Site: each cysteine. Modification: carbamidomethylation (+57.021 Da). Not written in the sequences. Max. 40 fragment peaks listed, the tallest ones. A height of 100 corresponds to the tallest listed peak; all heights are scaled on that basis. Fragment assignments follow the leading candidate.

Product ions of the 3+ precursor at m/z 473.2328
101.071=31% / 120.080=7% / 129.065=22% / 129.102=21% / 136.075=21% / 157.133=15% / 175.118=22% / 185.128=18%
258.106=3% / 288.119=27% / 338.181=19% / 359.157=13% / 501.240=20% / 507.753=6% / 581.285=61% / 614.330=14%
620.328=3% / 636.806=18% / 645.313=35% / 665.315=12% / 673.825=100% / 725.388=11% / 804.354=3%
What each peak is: 175.12 is y1, 338.18 is y2, 501.24 is y3, 614.33 is y4, 507.75 is y7^2+, 581.29 is y8^2+, 645.31 is y9^2+, 673.83 is y10^2+, 129.07 is b2, 804.35 is b7, 636.81 is y9-17^2+, 665.32 is y10-17^2+, 101.07 is a2, 120.08 is imm. F, 136.08 is imm. Y
First choice: AGQFREDLYYR
Conf.: almost certain, 99%
Alternatives: -
Modified residues: none
Formula: C64H92N18O19
Calculated monoisotopic mass: 1416.6786 Da
Error: -1.4 ppm
Explained intensity: 78%
Cleavages seen: 8 of 10
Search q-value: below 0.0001
Observed mass: 1416.677 Da
Residues the ladder does not order: R5-D7

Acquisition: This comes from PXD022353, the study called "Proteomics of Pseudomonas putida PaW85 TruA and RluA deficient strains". The sample was prepared from Pseudomonas putida KT2440. The sample: strain: PaW85 (KT2440 isogenic); material: whole cells; genotype: truA deletion; medium: M9 glucose + casamino acids; time: mid-log phase. Protease: trypsin. Note that the instrument was LTQ Orbitrap XL.